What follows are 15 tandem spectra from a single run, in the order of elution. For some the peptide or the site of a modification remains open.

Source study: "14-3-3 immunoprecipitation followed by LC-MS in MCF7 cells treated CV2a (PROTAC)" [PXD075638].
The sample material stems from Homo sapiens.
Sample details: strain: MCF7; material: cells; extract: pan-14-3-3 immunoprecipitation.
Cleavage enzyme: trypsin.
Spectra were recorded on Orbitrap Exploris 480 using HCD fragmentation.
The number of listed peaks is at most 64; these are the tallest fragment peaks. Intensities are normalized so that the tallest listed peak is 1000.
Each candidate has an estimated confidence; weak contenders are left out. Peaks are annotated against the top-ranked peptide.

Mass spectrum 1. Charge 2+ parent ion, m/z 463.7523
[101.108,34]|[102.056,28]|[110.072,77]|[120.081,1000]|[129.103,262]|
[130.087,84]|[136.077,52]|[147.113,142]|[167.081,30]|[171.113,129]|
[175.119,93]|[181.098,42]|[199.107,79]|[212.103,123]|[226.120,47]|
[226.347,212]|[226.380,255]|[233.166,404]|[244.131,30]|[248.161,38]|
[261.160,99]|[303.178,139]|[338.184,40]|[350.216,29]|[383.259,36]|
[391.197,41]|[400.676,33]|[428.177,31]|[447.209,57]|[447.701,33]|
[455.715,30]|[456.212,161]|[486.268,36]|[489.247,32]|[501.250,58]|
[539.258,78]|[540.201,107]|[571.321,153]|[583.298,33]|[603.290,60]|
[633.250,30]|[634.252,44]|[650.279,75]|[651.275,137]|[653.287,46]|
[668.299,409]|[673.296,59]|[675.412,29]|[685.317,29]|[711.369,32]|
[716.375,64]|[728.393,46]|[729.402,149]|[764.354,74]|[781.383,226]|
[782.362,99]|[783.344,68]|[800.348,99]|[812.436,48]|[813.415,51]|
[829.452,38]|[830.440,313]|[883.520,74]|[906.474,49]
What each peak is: 147.113: y1; 248.161: y2; 486.268: y4; 728.393: y6; 829.452: y7; 199.107: b2; 129.103: y1-H2O; 130.087: y1-NH3; 711.369: y6-NH3; 181.098: b2-H2O; 171.113: a2; 101.108: imm(K); 102.056: imm(E); 110.072: imm(H)
Candidate sequences:
- PTLEHTTK (moderate)

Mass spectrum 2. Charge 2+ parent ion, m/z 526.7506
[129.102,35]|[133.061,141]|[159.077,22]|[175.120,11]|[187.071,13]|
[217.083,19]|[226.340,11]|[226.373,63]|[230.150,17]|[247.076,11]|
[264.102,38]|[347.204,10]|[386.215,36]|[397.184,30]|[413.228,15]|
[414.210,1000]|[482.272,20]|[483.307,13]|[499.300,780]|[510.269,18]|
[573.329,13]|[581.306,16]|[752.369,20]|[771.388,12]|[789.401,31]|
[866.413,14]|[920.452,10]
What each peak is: 133.061: y1; 264.102: y2; 230.150: b2; 573.329: b5; 789.401: b7; 920.452: b8; 247.076: y2-NH3; 771.388: b7-H2O
Candidate sequences:
- TKTEISEMN (moderate)

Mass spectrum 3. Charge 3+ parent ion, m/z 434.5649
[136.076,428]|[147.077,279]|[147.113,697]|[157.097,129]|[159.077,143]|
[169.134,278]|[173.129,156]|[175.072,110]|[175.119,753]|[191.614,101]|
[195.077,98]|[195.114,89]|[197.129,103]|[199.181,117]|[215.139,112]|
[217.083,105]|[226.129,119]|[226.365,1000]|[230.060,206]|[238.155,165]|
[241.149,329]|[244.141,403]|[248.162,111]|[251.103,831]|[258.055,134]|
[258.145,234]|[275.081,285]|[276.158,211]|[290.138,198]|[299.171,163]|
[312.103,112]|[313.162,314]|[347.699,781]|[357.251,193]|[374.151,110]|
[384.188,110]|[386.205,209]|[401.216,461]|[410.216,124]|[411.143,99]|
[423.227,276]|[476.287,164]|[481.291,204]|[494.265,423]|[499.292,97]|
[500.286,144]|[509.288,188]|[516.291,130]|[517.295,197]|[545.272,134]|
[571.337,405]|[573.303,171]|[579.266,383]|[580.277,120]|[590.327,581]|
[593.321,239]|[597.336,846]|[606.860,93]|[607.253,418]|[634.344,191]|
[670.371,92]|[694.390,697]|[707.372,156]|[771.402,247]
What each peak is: 147.113: y1; 248.162: y2; 634.344: y6; 771.402: y7; 386.205: y7^2; 499.292: y9^2; 175.072: b2; 147.077: a2
Candidate sequences:
- SSELIHSGELTK with an M+1 precursor (moderate)

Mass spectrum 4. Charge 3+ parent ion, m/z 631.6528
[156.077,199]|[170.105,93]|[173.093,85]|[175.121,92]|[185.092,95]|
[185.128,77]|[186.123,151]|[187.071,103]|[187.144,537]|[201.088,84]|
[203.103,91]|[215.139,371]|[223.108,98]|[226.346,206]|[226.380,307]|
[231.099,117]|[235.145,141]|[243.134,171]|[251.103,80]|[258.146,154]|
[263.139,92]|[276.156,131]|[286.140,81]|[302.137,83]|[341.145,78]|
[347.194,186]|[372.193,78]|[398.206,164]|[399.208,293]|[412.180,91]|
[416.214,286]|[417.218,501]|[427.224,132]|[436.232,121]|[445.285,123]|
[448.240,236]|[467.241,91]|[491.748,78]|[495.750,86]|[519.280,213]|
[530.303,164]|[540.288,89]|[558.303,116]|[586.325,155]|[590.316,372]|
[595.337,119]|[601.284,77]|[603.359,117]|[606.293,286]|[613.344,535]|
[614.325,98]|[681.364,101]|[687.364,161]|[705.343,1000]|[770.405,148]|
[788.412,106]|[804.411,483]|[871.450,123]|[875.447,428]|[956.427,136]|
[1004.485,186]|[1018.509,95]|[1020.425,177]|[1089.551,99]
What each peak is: 276.156: y2; 347.194: y3; 448.240: y4; 519.280: y5; 590.316: y6; 705.343: y7; 804.411: y8; 875.447: y9; 1004.485: y10; 215.139: b2; 586.325: b5; 687.364: b6; 788.412: b7; 1018.509: b9; 1089.551: b10; 258.146: y2-H2O; 770.405: b7-H2O; 871.450: b8-H2O; 436.232: b8-H2O^2; 187.144: a2; 173.093: internal-AT; 185.092: internal-TT-H2O; 187.071: internal-GE; 201.088: internal-EA; 203.103: internal-TT; 231.099: internal-ET; 286.140: internal-AVD; 302.137: internal-TEA
Candidate sequences:
- TLK[+57.0215]GETTTEAVDAATAEK (low)
- TLKGE[+57.0215]TTTEAVDAATAEK (very low)
Too few site-determining ions to place the modification firmly.

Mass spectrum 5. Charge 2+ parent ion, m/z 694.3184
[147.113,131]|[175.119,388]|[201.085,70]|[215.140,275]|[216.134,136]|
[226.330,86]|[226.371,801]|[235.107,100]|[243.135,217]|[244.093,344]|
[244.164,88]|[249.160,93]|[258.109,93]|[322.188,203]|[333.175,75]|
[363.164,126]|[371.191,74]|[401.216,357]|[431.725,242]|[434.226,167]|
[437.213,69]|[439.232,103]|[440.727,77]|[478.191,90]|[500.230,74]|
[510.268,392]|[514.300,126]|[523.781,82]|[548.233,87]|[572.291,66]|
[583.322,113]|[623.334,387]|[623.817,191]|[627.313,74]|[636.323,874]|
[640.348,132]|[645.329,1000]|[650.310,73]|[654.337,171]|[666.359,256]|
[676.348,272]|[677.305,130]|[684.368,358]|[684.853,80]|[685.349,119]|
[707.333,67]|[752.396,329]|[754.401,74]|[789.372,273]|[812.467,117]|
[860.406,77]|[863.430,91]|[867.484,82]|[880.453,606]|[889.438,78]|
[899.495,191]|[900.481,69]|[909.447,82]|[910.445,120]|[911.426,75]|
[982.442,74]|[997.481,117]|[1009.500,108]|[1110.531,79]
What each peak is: 175.119: y1; 401.216: y3; 514.300: y4; 910.445: y7; 997.481: y8; 244.093: b3; 478.191: b5; 707.333: b7; 583.322: y5-H3PO4; 684.368: y6-H3PO4; 812.467: y7-H3PO4; 899.495: y8-H3PO4; 523.781: y9-H3PO4^2; 889.438: b9-H3PO4; 645.329: precursor-H3PO4^2
Candidate sequences:
- AGDFSKTS[+79.9663]LPER (very high)

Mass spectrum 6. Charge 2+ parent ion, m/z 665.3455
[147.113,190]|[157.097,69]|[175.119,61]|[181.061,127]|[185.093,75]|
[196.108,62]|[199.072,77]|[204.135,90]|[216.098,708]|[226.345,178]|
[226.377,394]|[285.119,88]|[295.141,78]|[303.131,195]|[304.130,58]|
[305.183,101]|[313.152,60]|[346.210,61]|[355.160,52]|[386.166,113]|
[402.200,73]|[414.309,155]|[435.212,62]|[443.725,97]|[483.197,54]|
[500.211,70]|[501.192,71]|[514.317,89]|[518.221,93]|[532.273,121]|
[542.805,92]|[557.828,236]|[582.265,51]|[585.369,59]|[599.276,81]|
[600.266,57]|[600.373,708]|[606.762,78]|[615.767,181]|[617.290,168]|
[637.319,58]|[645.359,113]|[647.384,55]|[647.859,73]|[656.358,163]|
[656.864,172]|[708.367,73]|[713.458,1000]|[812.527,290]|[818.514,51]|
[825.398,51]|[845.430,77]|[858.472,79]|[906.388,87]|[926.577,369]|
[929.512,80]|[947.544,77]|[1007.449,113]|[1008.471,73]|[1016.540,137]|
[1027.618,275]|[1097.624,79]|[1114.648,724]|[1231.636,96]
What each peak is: 147.113: y1; 204.135: y2; 305.183: y3; 947.544: y9; 542.805: y10^2; 825.398: b8; 600.373: y6-H2O
Candidate sequences:
- GGMHETVLTVTGK (high)

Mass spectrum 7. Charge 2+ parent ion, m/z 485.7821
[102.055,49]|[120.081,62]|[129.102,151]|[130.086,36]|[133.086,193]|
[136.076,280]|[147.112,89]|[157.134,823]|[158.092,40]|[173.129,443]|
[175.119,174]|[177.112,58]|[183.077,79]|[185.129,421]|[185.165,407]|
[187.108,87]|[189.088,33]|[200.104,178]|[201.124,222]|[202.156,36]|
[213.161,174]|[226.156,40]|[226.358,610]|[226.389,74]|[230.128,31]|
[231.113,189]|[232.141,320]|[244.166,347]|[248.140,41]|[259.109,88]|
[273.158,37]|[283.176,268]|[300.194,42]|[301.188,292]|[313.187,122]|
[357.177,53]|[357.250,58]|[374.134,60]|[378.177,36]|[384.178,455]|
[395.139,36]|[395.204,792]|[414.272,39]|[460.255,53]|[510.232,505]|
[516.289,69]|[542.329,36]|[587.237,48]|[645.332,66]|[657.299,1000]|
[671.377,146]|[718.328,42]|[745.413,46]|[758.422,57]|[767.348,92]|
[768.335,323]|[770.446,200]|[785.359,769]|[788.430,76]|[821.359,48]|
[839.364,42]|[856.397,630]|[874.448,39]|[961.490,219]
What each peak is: 147.112: y1; 301.188: y3; 414.272: y4; 542.329: y5; 671.377: y6; 770.446: y7; 201.124: b2; 300.194: b3; 129.102: y1-H2O; 130.086: y1-NH3; 187.108: y2-NH3; 283.176: y3-H2O; 173.129: a2; 102.055: imm(E)
Candidate sequences:
- SLVEQLPGK (high)

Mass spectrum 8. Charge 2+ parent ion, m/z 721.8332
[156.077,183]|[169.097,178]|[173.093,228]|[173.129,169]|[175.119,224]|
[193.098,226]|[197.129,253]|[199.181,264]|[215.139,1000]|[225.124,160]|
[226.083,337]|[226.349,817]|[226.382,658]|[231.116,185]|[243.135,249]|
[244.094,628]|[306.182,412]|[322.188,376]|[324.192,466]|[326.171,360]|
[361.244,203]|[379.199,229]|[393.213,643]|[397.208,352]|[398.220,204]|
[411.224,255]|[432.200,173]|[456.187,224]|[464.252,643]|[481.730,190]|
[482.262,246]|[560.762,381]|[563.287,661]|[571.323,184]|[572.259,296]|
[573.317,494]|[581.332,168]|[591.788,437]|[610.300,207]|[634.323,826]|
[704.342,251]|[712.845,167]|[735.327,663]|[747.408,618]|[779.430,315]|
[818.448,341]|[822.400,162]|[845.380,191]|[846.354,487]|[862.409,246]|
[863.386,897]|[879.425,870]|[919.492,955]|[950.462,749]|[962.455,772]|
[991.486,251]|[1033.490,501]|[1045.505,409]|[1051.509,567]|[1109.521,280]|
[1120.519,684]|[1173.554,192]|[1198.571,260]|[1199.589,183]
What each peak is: 361.244: y3; 822.400: y7; 879.425: y8; 950.462: y9; 1051.509: y10; 1198.571: y11; 244.094: b2; 1033.490: y10-H2O; 226.083: b2-H2O
Candidate sequences:
- ENFTAGSDC[+57.0215]VTLK with an M+1 precursor (very high)

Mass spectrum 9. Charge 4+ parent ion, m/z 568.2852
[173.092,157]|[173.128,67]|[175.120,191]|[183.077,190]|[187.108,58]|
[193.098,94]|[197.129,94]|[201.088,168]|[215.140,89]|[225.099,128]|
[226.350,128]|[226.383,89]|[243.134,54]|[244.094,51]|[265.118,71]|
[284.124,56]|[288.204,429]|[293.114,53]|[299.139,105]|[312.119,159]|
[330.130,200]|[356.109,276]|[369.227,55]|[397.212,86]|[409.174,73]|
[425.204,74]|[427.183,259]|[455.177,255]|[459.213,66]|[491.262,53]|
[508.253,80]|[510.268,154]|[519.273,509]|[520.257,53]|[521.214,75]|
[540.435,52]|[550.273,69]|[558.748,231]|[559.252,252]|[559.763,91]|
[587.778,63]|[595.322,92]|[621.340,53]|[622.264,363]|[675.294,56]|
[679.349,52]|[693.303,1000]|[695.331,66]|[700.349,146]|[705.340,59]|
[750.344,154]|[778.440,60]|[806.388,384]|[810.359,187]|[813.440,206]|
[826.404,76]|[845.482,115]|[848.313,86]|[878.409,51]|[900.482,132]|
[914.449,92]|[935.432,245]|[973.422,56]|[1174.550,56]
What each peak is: none
Candidate sequences: not identified

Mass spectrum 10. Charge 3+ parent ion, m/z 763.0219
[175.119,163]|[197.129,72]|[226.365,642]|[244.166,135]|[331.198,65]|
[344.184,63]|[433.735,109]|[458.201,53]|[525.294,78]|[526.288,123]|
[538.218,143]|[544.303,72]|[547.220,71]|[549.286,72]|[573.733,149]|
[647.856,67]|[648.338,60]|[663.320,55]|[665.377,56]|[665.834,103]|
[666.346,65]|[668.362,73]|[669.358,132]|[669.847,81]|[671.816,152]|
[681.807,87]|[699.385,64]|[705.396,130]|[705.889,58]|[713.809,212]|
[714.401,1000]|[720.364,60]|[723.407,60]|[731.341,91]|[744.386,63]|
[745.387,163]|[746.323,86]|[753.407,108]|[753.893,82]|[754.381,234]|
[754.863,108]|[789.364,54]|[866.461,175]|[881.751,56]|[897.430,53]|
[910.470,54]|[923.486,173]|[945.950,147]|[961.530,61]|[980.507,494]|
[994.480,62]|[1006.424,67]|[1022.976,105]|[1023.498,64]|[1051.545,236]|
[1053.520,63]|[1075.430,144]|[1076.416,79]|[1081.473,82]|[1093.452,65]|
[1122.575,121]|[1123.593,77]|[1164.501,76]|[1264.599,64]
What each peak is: 668.362: y6; 866.461: y8; 433.735: y8^2; 923.486: y9; 980.507: y10; 1051.545: y11; 1122.575: y12; 789.364: b9; 1093.452: b12; 1075.430: b12-H2O; 1076.416: b12-NH3
Candidate sequences:
- FPGAANGSSC[+57.0215]GSAAAGGPTSYGTLK with an M+1 precursor (high)

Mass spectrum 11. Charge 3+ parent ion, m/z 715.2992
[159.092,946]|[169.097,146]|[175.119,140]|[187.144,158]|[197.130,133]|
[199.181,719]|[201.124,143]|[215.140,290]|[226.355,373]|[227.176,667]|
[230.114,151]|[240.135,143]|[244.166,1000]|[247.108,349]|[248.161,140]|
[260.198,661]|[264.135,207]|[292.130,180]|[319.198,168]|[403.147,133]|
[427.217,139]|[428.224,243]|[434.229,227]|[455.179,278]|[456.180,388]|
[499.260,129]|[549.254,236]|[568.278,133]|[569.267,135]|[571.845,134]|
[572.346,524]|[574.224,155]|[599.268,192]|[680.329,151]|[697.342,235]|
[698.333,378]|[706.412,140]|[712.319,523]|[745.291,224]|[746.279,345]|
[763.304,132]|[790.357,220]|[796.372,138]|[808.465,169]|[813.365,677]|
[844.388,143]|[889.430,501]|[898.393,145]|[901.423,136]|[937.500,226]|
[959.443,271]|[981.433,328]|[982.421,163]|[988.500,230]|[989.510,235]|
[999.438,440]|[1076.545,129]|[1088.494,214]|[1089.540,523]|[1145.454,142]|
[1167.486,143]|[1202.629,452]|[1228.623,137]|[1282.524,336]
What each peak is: 248.161: y2; 319.198: y3; 434.229: y4; 549.254: y5; 712.319: y6; 813.365: y7; 999.438: y8; 1167.486: y10; 1282.524: y11; 292.130: b2; 763.304: b7; 1145.454: b11; 981.433: y8-H2O; 982.421: y8-NH3; 574.224: b5-H2O; 745.291: b7-H2O; 746.279: b7-NH3; 264.135: a2; 403.147: internal-DDAT; 159.092: imm(W)
Candidate sequences:
- QYANDNGVDGE[-18.0106]WTYDDATK (moderate)
- QYANDNGVD[-18.0106]GEWTYDDATK (very low)
Too few site-determining ions to place the modification firmly.

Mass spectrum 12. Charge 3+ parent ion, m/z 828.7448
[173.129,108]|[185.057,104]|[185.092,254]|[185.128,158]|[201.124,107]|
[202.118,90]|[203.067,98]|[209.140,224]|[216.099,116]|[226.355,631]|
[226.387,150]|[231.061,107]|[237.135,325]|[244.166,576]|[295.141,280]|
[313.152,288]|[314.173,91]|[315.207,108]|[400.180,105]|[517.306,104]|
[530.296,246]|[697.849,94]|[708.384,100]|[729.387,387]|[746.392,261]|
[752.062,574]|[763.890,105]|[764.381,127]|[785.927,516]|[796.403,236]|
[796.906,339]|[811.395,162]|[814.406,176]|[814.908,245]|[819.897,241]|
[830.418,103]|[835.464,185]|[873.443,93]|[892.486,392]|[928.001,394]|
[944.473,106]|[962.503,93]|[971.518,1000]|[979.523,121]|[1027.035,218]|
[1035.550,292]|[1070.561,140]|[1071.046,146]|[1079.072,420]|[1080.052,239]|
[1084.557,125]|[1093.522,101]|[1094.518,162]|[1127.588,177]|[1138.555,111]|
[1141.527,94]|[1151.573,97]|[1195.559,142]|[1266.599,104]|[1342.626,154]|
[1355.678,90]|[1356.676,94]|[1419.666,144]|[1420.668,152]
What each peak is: 244.166: y2; 315.207: y3; 530.296: y5; 928.001: y17^2; 971.518: y18^2; 1035.550: y19^2; 1079.072: y20^2; 1127.588: y21^2; 752.062: y21^3; 231.061: b2; 962.503: y18-H2O^2; 1027.035: y19-NH3^2; 203.067: a2; 295.141: internal-PSQ-H2O; 313.152: internal-PSQ
Candidate sequences:
- DDPSQSTNVLGEAK[+27.9949]KLNESQAPK (very low)
- DDPSQSTNVLGEAKK[+27.9949]LNESQAPK (very low)
Too few site-determining ions to place the modification firmly.

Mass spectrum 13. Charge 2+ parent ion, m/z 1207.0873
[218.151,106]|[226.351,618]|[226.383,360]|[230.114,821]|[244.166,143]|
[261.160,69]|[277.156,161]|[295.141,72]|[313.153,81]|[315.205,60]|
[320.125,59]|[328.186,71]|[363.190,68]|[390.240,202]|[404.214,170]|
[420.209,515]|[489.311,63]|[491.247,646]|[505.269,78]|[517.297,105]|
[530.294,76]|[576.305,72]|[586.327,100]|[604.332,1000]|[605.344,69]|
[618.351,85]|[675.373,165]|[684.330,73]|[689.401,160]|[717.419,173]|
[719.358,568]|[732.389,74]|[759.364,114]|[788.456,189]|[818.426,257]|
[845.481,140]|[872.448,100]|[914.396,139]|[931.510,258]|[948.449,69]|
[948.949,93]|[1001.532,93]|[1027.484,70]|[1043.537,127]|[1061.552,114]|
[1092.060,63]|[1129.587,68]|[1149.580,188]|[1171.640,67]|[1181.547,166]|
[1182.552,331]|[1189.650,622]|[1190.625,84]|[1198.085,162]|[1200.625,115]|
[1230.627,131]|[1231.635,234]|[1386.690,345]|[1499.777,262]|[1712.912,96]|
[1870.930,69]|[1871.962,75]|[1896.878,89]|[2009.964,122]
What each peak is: 244.166: y2; 315.205: y3; 530.294: y5; 759.364: y7; 872.448: y8; 1129.587: y10; 1200.625: y11; 1386.690: y13; 1499.777: y14; 1712.912: y16; 1870.930: y18; 1043.537: y20^2; 1092.060: y21^2; 1149.580: y22^2; 914.396: b9; 1027.484: b10; 1198.085: precursor-H2O^2
Candidate sequences:
- DDPSQSANVLGEAQ[+0.9840]KLNDSQAPK (moderate)
- DDPSQSANVLGEAQKLN[+0.9840]DSQAPK (very low)
Too few site-determining ions to place the modification firmly.

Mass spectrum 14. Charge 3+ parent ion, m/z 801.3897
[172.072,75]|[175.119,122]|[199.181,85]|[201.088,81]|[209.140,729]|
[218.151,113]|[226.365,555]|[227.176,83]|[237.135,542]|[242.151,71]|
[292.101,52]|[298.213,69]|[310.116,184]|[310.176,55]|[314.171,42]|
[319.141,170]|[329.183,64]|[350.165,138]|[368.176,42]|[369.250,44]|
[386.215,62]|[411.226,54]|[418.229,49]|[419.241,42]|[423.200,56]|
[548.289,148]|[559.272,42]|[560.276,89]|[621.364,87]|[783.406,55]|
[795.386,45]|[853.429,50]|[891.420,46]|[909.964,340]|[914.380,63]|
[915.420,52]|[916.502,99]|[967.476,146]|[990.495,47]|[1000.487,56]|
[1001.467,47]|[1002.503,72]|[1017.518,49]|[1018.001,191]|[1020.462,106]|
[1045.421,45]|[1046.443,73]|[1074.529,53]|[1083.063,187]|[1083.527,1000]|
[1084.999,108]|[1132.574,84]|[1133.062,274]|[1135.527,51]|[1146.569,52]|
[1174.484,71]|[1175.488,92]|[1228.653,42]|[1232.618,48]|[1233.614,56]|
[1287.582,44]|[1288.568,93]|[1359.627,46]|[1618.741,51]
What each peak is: 310.176: y2; 411.226: y3; 621.364: y5; 990.495: y17^2; 310.116: b3; 423.200: b4; 891.420: b16^2; 292.101: b3-H2O; 795.386: precursor-H2O^3
Candidate sequences:
- GDHLFALLSSETHQ[+0.9840]EDPITYK (low)

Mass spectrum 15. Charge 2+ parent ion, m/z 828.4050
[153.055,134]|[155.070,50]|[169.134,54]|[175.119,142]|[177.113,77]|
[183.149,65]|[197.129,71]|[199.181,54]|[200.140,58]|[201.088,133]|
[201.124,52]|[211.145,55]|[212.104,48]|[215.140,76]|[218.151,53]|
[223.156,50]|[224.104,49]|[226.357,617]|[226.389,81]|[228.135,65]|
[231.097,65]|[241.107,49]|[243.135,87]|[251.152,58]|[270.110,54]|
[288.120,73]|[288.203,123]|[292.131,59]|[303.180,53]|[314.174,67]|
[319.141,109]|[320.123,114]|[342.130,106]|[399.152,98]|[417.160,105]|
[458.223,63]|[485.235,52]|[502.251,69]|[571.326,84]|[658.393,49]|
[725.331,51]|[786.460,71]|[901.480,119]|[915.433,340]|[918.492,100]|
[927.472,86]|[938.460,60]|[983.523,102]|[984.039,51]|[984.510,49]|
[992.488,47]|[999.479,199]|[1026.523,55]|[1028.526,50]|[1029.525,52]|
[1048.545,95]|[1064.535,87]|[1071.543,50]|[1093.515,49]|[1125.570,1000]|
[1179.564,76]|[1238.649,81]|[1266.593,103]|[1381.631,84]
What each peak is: 175.119: y1; 915.433: y8; 458.223: y8^2; 1028.526: y9; 1125.570: y10; 1238.649: y11; 288.120: b3; 417.160: b4; 270.110: b3-H2O; 399.152: b4-H2O; 314.174: internal-AEL; 1029.525: y9 isotope
Candidate sequences:
- ESAELPLPAGWEEAR with an M+1 precursor (high)